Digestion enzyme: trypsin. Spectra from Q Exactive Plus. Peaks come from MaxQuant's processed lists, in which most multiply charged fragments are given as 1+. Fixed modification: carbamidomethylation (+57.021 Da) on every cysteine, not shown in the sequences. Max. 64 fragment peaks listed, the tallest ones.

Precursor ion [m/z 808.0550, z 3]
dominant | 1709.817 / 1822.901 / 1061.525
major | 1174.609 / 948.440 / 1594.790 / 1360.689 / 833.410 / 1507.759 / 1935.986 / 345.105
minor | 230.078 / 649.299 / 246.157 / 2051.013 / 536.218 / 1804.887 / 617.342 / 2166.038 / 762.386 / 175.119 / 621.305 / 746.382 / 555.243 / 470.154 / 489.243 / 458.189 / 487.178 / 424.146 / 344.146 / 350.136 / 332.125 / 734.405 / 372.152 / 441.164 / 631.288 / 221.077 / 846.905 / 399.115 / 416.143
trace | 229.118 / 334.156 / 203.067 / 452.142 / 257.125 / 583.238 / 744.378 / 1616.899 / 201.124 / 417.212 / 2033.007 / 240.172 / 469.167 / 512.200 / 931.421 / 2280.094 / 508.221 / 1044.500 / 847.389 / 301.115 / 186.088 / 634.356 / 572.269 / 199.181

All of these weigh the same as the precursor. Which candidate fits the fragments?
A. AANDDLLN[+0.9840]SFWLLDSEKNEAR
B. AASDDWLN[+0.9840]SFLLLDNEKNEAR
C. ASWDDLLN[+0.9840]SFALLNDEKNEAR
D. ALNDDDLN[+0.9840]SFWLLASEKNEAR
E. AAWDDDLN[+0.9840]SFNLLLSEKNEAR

Final answer: A, AANDDLLN[+0.9840]SFWLLDSEKNEAR. Count of matched b and y ions: 22 for A, 6 for B, 5 for C, 7 for D and 8 for E.

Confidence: confident
Interpreted peaks:
y1 175.119
int AN 186.088
int DL-CO 201.124
int N[+0.9840]S 203.067
int DL 229.118
int ND 230.078
y2 246.157
b3 257.125
int AND 301.115
int N[+0.9840]SF-H2O 332.125
int FW 334.156
int DDL 344.146
int NDD 345.105
int N[+0.9840]SF 350.136
b4 372.152
int ANDD 416.143
y7++ 417.212
int NDDL 458.189
b5-H2O 469.167
b5-NH3 470.154
b5 487.178
y4 489.243
int N[+0.9840]SFW 536.218
b6-NH3 583.238
y5 617.342
y6 746.382
y7 833.410
y14-NH3++ 846.905
y8-NH3 931.421
y8 948.440
y9-NH3 1044.500
y9 1061.525
y10 1174.609
y11 1360.689
y12 1507.759
y13 1594.790
y14 1709.817
y15-H2O 1804.887
y15 1822.901
y16 1935.986
y17-H2O 2033.007
y17 2051.013
y18 2166.038
y19 2280.094